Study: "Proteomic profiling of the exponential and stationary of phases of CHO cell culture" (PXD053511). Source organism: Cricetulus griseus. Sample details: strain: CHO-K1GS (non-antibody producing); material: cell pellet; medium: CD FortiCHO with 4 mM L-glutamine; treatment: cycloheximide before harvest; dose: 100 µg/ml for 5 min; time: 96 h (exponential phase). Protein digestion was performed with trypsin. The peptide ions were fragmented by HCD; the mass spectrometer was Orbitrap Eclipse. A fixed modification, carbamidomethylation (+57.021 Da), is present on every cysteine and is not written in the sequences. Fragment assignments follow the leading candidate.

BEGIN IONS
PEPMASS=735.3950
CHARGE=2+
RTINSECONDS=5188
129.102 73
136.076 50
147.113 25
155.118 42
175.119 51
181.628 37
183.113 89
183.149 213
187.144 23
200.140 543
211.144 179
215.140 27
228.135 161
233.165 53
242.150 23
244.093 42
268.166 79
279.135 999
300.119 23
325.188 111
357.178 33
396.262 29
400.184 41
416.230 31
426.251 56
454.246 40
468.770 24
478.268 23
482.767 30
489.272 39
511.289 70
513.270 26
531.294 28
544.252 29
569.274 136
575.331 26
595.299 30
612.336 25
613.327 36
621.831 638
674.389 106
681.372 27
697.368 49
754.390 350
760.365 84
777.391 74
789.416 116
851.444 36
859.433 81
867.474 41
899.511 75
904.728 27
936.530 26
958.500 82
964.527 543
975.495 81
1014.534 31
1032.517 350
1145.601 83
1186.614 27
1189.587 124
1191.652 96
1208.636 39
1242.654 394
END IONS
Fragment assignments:
mz,ion
279.135,y2
489.272,y4
674.389,y6
789.416,y7
975.495,y8
1032.517,y9
1145.601,y10
1242.654,y11
621.831,y11 2+
228.135,b2
325.188,b3
681.372,b6
1191.652,b11
478.268,b5-NH3
200.140,a2
183.149,int. LP-CO
211.144,int. LP
268.166,int. PLG
396.262,int. GKPI
454.246,int. PLGW
569.274,int. PLGWD
136.076,immonium Y
Sequence: NLPLGWDGKPIPY 99%
Modifications: none
Precursor error: +2.7 ppm
Intensity explained: 63%
Organism: Cricetulus griseus
Neutral mass: 1468.775 Da
Termini: one end was not made by the enzyme
Residues the ladder does not order: N1-L2, G8-K9, P10-I11, P12-Y13